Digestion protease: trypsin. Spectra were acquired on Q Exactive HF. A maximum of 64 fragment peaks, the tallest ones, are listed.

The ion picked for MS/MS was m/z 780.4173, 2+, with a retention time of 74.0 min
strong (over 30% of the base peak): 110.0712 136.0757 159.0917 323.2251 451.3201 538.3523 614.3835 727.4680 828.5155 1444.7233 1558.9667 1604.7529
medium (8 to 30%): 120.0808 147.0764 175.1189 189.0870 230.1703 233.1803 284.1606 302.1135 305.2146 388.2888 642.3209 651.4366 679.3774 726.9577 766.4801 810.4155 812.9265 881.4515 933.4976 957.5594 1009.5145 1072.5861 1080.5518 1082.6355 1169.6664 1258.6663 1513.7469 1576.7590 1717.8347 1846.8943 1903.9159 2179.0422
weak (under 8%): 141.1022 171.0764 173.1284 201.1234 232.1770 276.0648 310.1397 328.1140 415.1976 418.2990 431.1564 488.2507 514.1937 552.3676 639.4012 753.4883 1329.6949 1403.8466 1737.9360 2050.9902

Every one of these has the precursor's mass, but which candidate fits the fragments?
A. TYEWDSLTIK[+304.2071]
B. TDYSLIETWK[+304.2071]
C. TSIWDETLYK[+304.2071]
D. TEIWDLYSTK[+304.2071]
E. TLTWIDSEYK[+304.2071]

C. Count of matched b and y ions: 1 for A, 1 for B, 9 for C, 3 for D and 2 for E.

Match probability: 99%
Assigned peaks: immonium Y = 136.0757 | immonium W = 159.0917 | b2-H2O = 171.0764 | b2 = 189.0870 | b3-H2O = 284.1606 | whole tag = 305.2146 | int IWD = 415.1976 | int WDE = 431.1564 | y1 = 451.3201 | b4 = 488.2507 | y2 = 614.3835 | y3 = 727.4680 | y4 = 828.5155 | y5 = 957.5594 | y6 = 1072.5861 | y7 = 1258.6663